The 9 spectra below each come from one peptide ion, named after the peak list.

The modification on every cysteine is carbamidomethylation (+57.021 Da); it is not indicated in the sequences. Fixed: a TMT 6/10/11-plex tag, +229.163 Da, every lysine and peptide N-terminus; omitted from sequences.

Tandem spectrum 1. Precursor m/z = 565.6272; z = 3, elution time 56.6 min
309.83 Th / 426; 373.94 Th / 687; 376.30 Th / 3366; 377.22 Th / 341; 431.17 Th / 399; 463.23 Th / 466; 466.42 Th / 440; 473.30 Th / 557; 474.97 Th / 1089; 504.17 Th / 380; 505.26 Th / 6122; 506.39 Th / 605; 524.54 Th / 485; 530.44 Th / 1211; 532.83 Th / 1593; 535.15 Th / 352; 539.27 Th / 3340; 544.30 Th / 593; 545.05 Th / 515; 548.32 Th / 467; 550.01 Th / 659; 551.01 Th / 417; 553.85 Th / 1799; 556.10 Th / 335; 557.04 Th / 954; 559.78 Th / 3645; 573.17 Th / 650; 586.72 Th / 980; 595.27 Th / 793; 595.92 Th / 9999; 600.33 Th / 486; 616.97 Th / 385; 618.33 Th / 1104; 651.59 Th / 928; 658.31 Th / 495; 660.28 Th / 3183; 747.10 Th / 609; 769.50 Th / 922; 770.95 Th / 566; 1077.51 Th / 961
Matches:
1. MEEQSDQLEK, secure
Chemical formula: C65[13C]8H121N15[15N]2O26S
Calculated monoisotopic mass: 1693.8598 Da
Share of listed intensity explained: 72%
Identified fragments: 376.30: y1; 505.26: y2; 618.33: y3; 309.83: y3(2+); 431.17: y5(2+); 1077.51: b7; 595.92: b8(2+); 660.28: b9(2+); 600.33: y3-18; 586.72: b8-18(2+); 651.59: b9-18(2+); 474.97: y6(2+) or b6(2+); 530.44: b7-18(2+) or y7-17(2+); 539.27: b7(2+) or y7(2+); 559.78: parent-18(3+); 377.22: y1 13C; 506.39: y2 13C

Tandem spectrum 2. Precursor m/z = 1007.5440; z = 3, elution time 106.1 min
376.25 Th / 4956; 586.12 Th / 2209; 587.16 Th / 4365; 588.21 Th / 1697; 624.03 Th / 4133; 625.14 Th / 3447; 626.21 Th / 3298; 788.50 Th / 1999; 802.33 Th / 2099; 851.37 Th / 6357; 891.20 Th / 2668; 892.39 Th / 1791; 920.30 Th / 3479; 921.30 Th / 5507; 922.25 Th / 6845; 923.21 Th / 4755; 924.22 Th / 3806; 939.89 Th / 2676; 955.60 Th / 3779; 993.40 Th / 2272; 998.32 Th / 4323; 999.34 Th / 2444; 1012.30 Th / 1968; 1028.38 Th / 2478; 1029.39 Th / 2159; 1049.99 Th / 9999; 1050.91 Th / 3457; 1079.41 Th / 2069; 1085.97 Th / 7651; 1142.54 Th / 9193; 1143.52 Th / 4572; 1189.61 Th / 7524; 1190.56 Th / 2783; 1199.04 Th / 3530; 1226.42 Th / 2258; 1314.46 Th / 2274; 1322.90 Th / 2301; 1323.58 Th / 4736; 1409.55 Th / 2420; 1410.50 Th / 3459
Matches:
1. ALLTWTLNPQIDNEALFSCEVK, probable
Chemical formula: C131[13C]8H220N30[15N]2O40S
Calculated monoisotopic mass: 3019.6094 Da
Share of listed intensity explained: 40%
Identified fragments: 376.25: y1; 851.37: y5; 998.32: y6; 891.20: y13(2+); 939.89: y14(2+); 1028.38: b7; 1142.54: b8; 920.30: b14(2+); 955.60: b15(2+); 1012.30: b16(2+); 1085.97: b17(2+); 1323.58: b21(2+); 999.34: y6 13C; 1143.52: b8 13C

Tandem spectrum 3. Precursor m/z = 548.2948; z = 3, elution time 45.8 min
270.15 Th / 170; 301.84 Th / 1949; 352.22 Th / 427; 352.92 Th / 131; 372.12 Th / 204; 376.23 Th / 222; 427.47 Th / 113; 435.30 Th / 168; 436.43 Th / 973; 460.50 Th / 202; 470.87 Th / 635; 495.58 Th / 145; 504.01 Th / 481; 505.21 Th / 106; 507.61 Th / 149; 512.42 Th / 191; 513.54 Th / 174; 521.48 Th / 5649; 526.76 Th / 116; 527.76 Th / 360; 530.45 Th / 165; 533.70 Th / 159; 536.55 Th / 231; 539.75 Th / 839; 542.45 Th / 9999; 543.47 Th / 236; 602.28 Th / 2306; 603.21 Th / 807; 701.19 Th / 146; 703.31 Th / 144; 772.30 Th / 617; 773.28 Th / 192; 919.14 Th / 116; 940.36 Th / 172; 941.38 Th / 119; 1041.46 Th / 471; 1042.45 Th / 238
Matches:
1. DGSPDAPATPEK, secure
Chemical formula: C65[13C]8H117N15[15N]2O25
Calculated monoisotopic mass: 1641.8616 Da
Share of listed intensity explained: 84%
Identified fragments: 376.23: y1; 602.28: y3; 301.84: y3(2+); 352.22: y4(2+); 436.43: y6(2+); 772.30: b6; 940.36: b8; 470.87: b8(2+); 1041.46: b9; 521.48: b9(2+); 542.45: parent-18(3+); 603.21: y3 13C; 773.28: b6 13C; 941.38: b8 13C; 1042.45: b9 13C

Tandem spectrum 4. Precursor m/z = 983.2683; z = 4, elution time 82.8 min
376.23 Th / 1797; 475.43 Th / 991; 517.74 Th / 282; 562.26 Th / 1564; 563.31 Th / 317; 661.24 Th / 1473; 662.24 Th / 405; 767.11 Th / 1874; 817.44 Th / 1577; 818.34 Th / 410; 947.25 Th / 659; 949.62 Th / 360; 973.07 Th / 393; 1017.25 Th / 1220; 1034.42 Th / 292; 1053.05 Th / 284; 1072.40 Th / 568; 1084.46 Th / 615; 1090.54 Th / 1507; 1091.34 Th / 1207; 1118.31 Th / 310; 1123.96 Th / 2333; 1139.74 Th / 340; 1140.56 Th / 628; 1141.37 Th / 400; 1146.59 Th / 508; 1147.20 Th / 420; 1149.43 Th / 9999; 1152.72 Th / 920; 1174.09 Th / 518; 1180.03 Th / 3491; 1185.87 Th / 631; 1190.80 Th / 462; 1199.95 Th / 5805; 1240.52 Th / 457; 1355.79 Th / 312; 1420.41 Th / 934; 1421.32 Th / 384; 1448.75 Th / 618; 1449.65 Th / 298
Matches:
1. GLVEPVNVVDNGDGTHTVTYTPSQEGPYIVSVK, probable
Chemical formula: C169[13C]8H279N41[15N]2O57
Calculated monoisotopic mass: 3929.0464 Da
Share of listed intensity explained: 63%
Identified fragments: 376.23: y1; 475.43: y2; 562.26: y3; 661.24: y4; 1034.42: y7; 517.74: y7(2+); 767.11: y12(2+); 817.44: y13(2+); 949.62: y15(2+); 1118.31: y18(2+); 1017.25: b18(2+); 1149.43: b20(2+); 1199.95: b21(2+); 1355.79: b24(2+); 1420.41: b25(2+); 1448.75: b26(2+); 563.31: y3 13C; 662.24: y4 13C

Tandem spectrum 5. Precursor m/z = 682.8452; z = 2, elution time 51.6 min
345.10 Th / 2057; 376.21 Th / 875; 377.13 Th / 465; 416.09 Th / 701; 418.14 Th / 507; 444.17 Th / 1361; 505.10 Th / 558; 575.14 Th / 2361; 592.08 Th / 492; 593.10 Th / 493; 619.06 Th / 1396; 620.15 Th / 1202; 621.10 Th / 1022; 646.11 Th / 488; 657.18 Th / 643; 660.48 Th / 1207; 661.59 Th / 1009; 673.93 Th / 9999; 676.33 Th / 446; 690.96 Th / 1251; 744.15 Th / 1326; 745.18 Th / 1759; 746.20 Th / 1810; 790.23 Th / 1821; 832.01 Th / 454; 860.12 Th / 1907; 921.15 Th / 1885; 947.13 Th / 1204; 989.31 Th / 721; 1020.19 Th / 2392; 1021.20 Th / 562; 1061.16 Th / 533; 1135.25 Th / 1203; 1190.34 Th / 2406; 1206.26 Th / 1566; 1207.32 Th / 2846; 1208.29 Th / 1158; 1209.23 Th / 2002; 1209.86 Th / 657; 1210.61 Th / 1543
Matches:
1. DVMVWSNER, secure
Chemical formula: C56[13C]4H94N15[15N]O18S
Calculated monoisotopic mass: 1363.6757 Da
Share of listed intensity explained: 56%
Identified fragments: 418.14: y3; 505.10: y4; 690.96: y5; 790.23: y6; 921.15: y7; 1020.19: y8; 345.10: b1; 444.17: b2; 575.14: b3; 860.12: b5; 947.13: b6; 1061.16: b7; 1190.34: b8; 657.18: b4-17; 416.09: a2; 646.11: a4; 673.93: parent-18(2+); 1021.20: y8 13C

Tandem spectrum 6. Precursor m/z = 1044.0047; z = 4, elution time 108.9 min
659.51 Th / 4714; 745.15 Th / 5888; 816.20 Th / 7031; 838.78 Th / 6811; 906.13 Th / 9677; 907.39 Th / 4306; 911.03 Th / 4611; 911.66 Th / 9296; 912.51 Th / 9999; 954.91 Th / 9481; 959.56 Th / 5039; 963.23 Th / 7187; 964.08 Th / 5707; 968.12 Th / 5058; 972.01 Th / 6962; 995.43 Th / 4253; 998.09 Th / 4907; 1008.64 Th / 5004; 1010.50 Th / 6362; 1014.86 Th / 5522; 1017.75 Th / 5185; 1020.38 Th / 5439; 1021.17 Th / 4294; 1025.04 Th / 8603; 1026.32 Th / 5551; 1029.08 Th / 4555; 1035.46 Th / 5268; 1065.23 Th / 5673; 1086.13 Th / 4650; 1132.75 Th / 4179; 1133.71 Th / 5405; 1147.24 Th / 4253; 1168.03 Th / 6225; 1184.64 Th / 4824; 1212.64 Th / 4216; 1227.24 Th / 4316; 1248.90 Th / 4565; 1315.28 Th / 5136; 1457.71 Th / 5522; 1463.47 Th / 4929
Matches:
1. EDSTMILQTGQEIMELDTSGFATQGPTVFAGNIGDNR, probable
Chemical formula: C174[13C]4H283N46[15N]O64S2
Calculated monoisotopic mass: 4171.9881 Da
Share of listed intensity explained: 25%
Identified fragments: 745.15: y7; 816.20: y8; 963.23: y9; 911.66: y18(2+); 954.91: y19(2+); 1463.47: y28(2+); 906.13: b6; 1132.75: b18(2+)

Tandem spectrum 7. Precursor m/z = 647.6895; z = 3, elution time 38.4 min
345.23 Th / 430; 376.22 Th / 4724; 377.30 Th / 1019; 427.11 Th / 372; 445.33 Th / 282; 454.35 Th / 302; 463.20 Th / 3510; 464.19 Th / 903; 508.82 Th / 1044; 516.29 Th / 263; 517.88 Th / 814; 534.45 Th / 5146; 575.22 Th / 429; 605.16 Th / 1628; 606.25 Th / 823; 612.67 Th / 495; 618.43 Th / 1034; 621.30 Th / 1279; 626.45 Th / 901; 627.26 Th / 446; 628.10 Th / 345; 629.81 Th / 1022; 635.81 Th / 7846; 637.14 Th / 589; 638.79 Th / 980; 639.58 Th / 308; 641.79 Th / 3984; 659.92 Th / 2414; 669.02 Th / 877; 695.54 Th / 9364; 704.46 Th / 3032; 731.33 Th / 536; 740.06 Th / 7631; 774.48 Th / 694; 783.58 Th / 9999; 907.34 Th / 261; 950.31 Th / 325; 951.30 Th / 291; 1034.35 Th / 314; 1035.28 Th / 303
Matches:
1. LSTSSETVNSTAASK, probable
Chemical formula: C75[13C]8H143N19[15N]2O31
Calculated monoisotopic mass: 1940.0468 Da
Share of listed intensity explained: 78%
Identified fragments: 376.22: y1; 463.20: y2; 534.45: y3; 605.16: y4; 907.34: y7; 454.35: y7(2+); 1034.35: b8; 517.88: b8(2+); 669.02: b11(2+); 704.46: b12(2+); 740.06: b13(2+); 783.58: b14(2+); 516.29: y3-18; 508.82: b8-18(2+); 659.92: b11-18(2+); 695.54: b12-18(2+); 774.48: b14-18(2+); 618.43: b10(2+) or b4; 641.79: parent-18(3+); 377.30: y1 13C; 464.19: y2 13C; 606.25: y4 13C

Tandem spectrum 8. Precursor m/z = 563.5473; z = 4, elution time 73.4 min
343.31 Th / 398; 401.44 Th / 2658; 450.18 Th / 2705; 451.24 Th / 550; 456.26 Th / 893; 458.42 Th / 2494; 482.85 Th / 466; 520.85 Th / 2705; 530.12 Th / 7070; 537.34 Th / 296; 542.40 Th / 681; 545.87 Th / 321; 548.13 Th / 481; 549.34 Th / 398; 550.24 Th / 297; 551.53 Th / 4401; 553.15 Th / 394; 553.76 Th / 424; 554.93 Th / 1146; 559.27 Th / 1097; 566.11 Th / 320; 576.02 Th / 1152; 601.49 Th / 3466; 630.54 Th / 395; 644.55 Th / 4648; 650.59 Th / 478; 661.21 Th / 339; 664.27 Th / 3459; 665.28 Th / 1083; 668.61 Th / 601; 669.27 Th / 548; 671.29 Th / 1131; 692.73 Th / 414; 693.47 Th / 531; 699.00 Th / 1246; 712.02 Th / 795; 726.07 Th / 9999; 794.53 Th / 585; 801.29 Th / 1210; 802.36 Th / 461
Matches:
1. KVNDGEWYHVDFQR, secure
Chemical formula: C97[13C]8H153N25[15N]2O28
Calculated monoisotopic mass: 2250.1587 Da
Share of listed intensity explained: 70%
Identified fragments: 450.18: y3; 664.27: y5; 801.29: y6; 482.85: y7(2+); 576.02: y8(2+); 458.42: b4(2+); 551.53: b6(2+); 644.55: b7(2+); 794.53: b9(2+); 530.12: b9(3+); 601.49: b11(3+); 726.07: b8(2+) or y11(2+); 451.24: y3 13C; 665.28: y5 13C; 802.36: y6 13C

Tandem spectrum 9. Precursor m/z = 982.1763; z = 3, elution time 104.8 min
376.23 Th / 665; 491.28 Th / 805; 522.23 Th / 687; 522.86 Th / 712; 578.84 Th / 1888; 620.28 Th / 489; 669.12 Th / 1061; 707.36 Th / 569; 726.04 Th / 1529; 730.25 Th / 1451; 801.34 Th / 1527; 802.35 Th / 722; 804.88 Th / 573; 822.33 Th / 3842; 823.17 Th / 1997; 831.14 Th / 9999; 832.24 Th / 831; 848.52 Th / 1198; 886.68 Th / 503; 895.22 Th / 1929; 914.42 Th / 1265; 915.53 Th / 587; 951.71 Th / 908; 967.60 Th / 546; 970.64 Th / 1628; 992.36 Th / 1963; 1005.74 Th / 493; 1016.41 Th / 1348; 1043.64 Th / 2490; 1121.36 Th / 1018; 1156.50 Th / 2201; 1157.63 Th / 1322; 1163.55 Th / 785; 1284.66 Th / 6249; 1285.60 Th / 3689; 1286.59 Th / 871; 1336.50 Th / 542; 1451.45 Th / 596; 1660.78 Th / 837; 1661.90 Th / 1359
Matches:
1. TQDGVALEIQPLNSQEGLDSEDK, secure
Chemical formula: C119[13C]8H208N30[15N]2O47
Calculated monoisotopic mass: 2943.5079 Da
Share of listed intensity explained: 85%
Identified fragments: 376.23: y1; 491.28: y2; 620.28: y3; 707.36: y4; 822.33: y5; 992.36: y7; 1121.36: y8; 1336.50: y10; 726.04: y11(2+); 1660.78: y13; 831.14: y13(2+); 895.22: y14(2+); 951.71: y15(2+); 1016.41: y16(2+); 730.25: b5; 801.34: b6; 914.42: b7; 1043.64: b8; 522.23: b8(2+); 1156.50: b9; 578.84: b9(2+); 1284.66: b10; 804.88: b13(2+); 848.52: b14(2+); 1005.74: b17(2+); 1163.55: b20(2+); 802.35: b6 13C; 823.17: y5 13C; 915.53: b7 13C; 1285.60: b10 13C

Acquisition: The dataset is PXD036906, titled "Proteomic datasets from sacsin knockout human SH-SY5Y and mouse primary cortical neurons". The biological material was derived from Mus musculus. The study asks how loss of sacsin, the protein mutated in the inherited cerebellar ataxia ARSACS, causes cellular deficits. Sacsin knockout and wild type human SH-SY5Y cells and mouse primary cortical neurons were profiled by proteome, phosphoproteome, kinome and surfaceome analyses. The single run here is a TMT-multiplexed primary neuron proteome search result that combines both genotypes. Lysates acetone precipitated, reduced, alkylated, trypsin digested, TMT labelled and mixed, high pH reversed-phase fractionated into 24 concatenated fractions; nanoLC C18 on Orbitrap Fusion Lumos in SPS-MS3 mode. Protein cleavage by trypsin. Spectra were acquired by CID fragmentation. MS2 resolution: low (0.5 m/z tolerance).